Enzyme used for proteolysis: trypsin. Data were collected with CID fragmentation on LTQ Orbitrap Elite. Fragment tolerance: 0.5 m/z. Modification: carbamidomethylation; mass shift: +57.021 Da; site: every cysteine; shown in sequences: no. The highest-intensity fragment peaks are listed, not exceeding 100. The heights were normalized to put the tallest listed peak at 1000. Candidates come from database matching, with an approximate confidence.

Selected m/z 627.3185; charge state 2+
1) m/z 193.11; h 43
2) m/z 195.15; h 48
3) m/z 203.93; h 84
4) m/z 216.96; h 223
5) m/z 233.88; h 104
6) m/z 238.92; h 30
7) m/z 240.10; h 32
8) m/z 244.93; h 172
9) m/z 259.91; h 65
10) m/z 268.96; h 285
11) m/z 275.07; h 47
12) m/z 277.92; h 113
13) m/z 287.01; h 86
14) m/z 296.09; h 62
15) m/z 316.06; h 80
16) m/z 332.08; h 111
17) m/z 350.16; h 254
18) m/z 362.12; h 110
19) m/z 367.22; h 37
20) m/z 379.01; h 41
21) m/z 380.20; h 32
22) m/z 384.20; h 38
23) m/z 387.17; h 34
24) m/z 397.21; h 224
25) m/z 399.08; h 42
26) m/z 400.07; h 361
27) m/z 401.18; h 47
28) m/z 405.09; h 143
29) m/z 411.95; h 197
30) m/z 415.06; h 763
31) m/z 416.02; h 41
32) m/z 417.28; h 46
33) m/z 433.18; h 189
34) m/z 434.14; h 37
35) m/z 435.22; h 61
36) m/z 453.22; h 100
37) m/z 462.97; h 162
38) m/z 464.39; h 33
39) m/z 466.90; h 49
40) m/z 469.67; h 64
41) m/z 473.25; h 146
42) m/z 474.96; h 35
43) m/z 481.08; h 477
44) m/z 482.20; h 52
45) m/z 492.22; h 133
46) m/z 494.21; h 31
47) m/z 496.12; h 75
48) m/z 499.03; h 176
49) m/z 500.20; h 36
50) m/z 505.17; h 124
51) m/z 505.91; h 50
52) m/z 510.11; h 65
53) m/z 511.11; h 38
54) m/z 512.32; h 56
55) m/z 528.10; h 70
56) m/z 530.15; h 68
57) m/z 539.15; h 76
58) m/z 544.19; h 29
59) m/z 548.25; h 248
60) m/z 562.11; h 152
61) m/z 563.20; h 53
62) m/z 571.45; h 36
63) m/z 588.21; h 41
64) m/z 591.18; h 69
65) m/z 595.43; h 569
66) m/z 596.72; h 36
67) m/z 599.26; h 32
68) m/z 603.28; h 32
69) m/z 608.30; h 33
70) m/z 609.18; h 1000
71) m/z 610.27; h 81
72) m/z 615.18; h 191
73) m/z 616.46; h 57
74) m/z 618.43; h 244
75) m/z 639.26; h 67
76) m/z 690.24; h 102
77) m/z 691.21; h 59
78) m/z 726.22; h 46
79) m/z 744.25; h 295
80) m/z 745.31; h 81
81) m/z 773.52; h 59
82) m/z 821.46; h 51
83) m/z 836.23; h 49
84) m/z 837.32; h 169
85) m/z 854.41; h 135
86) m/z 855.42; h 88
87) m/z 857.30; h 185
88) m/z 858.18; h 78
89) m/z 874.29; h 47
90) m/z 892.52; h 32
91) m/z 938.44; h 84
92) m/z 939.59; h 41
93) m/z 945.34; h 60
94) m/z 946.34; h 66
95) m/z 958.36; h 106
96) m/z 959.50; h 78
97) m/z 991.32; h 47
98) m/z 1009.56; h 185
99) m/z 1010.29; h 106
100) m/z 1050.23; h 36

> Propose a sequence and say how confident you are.
LMATM(ox)KEASAGK
Reliability: 99%

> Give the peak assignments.
203.93: y2+
216.96: a2+
244.93: b2+
275.07: y3+
316.06: b3+
362.12: y4+
399.08: b4-H2O+
415.06: y5-H2O+
416.02: y5-H2O+ isotope
417.28: b4+
433.18: y5+
434.14: y5+ isotope
505.17: y10++
544.19: y6-H2O+
562.11: y6+
563.20: y6+ isotope
618.43: prec-H2O++
690.24: y7+
691.21: y7+ isotope
821.46: b7+
837.32: y8+
874.29: b8-H2O+
938.44: y9+
939.59: y9+ isotope
991.32: y10-H2O+
1009.56: y10+

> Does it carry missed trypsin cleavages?
1, after K6.

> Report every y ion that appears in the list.
y2, y3, y4, y5, y6, y7, y8, y9 and y10.

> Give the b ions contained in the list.
b2, b3, b4 and b7.